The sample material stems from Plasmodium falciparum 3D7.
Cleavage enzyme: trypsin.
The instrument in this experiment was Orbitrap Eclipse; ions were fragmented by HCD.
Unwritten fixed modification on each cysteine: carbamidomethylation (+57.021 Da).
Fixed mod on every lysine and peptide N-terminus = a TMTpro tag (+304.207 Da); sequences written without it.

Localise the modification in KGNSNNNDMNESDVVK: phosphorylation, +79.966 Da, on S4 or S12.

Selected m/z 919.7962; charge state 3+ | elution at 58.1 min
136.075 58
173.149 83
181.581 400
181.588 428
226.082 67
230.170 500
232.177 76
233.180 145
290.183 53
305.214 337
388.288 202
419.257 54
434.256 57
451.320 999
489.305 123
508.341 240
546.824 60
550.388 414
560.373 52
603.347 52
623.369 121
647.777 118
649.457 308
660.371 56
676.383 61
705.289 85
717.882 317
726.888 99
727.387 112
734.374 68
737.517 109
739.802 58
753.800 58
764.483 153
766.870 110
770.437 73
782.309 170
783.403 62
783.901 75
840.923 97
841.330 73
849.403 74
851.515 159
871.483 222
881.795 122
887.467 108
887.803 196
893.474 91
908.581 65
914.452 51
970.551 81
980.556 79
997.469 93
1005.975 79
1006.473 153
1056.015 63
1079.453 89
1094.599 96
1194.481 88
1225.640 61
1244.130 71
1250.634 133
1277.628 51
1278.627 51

S4 bears the modification, and the peptide is KGNS[+79.9663]NNNDMNESDVVK. Looking at b8++ at 766.870, y5+ at 851.515 and y7+ at 1094.599, the match is with S4, not with S12.

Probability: 0.99
Labelled peaks: 305.21 (tag ion), 451.32 (y1+), 489.31 (b4-H3PO4++), 550.39 (y2+), 603.35 (b6-H3PO4++), 649.46 (y3+), 660.37 (b7-H3PO4++), 717.88 (b8-H3PO4++), 737.52 (b1+), 764.48 (y4+), 766.87 (b8++), 783.40 (b9-H3PO4++), 783.90 (b9-H3PO4++ 13C), 851.52 (y5+), 908.58 (b3+), 980.56 (y6+), 1005.98 (b13-H3PO4++), 1006.47 (b13-H3PO4++ 13C), 1094.60 (y7+), 1225.64 (y8+)